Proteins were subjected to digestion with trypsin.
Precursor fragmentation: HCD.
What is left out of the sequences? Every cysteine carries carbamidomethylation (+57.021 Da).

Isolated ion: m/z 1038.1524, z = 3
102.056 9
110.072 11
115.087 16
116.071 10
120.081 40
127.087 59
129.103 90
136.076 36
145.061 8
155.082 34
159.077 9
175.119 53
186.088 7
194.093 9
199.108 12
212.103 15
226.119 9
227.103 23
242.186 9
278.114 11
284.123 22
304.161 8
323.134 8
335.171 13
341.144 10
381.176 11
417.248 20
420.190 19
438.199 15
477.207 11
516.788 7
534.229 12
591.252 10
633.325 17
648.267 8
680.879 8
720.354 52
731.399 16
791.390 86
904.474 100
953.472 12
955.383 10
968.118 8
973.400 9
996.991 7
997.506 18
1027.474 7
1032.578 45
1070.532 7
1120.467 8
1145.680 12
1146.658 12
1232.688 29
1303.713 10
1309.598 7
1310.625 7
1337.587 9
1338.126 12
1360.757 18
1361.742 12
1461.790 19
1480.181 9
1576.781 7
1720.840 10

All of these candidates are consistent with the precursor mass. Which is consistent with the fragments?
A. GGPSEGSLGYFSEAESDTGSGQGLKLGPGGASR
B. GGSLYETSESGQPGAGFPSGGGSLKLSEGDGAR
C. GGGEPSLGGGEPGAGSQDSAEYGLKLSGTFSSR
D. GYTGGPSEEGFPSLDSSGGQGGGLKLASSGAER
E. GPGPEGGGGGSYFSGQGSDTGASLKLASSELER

E
Matches among the b and y ions: 2 for A, 1 for B, 1 for C, 2 for D and 24 for E.

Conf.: confident
Identified fragments:
* 904.474 = y8
* 791.390 = y7
* 127.087 = a2
* 175.119 = y1
* 720.354 = y6
* 1032.578 = y9
* 120.081 = imm(F)
* 136.076 = imm(Y)
* 155.082 = b2
* 1232.688 = y11
* 227.103 = int. PE
* 284.123 = int. GPE
* 417.248 = y3
* 1461.790 = y14
* 420.190 = b5-H2O
* 1360.757 = y13
* 633.325 = y5
* 731.399 = y14^2
* 438.199 = b5
* 212.103 = b3
* 1338.126 = y28^2
* 199.108 = int. PE-CO
* 534.229 = b7-H2O
* 953.472 = y19^2
* 477.207 = b6-H2O
* 381.176 = int. PGPE
* 955.383 = b12-H2O
* 1303.713 = y12
* 591.252 = b8-H2O
* 341.144 = int. GPEG
* 194.093 = b3-H2O
* 973.400 = b12
* 102.056 = imm(E)
* 159.077 = int. TG
* 242.186 = int. LK
* 1120.467 = b13
* 145.061 = int. GS
* 304.161 = y2
* 648.267 = b9-H2O
* 680.879 = y13^2
* 996.991 = y20^2
* 186.088 = int. GQ
* 516.788 = y9^2
* 1070.532 = y21^2